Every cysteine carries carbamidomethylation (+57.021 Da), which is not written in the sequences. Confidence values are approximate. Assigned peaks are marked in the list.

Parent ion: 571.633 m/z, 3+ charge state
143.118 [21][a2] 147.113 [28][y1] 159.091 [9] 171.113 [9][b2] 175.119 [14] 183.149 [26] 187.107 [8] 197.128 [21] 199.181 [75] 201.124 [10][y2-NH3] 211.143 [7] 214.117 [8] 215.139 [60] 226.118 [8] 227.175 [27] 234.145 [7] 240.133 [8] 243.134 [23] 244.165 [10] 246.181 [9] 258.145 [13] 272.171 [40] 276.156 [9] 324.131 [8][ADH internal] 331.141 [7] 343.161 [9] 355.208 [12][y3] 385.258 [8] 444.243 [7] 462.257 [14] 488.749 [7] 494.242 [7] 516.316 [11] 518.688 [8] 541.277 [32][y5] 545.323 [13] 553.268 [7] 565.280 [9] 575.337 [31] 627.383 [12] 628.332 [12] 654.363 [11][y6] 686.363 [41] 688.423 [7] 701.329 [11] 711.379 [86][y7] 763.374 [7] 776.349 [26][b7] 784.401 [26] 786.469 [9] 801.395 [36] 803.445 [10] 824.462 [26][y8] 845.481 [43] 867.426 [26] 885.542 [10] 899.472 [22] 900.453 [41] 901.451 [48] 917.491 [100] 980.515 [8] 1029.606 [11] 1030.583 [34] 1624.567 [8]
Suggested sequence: VAM(+15.99)ETLDLLGLADHAK, 99%
Mods: oxidation on M3
Calculated monoisotopic mass: 1711.8815 Da
Bonds covered: 8 of 15
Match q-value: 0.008
Protein match: ABC transporter ATP-binding protein (B9G79_03540, A0A1Z3N5F4)
Precursor neutral mass: 1711.877 Da

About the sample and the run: Sample details: organism: Bdellovibrio bacteriovorus; material: cells; extract: whole cell extract; method: Q Exactive, HCD, 120 min gradient. The digestion used trypsin. Fragmentation method: HCD.